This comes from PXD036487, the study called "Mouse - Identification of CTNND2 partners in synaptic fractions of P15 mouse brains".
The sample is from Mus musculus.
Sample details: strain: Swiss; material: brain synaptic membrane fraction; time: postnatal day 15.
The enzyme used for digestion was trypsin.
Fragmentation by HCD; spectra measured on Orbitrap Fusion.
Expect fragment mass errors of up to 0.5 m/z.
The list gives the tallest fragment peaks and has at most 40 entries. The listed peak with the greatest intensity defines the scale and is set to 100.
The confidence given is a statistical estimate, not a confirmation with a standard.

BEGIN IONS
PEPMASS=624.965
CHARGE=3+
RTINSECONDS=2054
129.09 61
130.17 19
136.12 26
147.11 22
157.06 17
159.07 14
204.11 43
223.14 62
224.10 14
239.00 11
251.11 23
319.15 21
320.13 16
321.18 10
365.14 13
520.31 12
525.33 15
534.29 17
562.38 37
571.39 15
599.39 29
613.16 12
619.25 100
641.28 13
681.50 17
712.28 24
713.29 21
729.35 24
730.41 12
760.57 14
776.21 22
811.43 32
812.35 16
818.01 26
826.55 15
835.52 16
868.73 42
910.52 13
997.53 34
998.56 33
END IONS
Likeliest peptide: HTDLERQFNINADDGK, 99%
Elemental formula: C78H121N25O29
Monoisotopic mass: 1871.8762 Da
Share of listed intensity explained: 43%
Cleavages seen: 8 of 15
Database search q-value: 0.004
Protein's organism: Mus musculus
Order not fixed by the main ion series: L4-N9, N11-D13
Annotation:
m/z 147.11: y1
m/z 204.11: y2
m/z 319.15: y3
m/z 619.25: y6
m/z 760.57: y13++
m/z 818.01: y14++
m/z 868.73: y15++
m/z 239.00: b2
m/z 571.39: b9++
m/z 835.52: b14++
m/z 129.09: y1-H2O
m/z 562.38: b9-H2O++
m/z 826.55: b14-H2O++